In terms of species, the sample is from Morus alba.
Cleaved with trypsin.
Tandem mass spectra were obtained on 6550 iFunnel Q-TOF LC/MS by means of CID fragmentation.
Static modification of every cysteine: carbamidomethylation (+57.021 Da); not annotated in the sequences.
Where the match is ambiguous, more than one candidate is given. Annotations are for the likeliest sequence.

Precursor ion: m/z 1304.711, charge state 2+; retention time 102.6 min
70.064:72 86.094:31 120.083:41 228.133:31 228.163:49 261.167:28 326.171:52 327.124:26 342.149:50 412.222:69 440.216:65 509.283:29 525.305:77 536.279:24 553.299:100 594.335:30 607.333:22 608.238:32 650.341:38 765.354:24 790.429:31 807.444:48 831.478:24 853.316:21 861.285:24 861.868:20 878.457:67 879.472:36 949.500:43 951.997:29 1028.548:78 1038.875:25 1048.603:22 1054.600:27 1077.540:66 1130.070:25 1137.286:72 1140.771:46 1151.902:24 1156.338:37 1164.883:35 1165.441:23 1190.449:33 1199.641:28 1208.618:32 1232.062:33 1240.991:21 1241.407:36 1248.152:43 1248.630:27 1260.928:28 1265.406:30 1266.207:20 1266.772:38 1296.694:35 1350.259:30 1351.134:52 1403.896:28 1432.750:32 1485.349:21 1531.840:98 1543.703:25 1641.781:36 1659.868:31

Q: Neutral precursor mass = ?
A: Using (m/z − 1.00728) × 2, the mass is 2607.407 Da.

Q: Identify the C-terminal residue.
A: It is lysine (K).

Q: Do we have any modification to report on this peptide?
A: Nope.

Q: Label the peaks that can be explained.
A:
70.06  Imm-P
86.09  Imm-L/I
326.17  b3
440.22  b4
536.28  b5-NH3
553.30  b5
607.33  y5
650.34  b6
790.43  y7-NH3
807.44  y7
878.46  b8
949.50  b9
1028.55  y20++
1048.60  y10
1077.54  b11
1199.64  y23++
1208.62  y11
1248.15  y24++
1531.84  y14
1659.87  y16

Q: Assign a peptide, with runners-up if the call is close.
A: IPDNLPLDAGAPLLCAGITVYSPLK 99%

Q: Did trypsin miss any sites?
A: Missed sites: 0.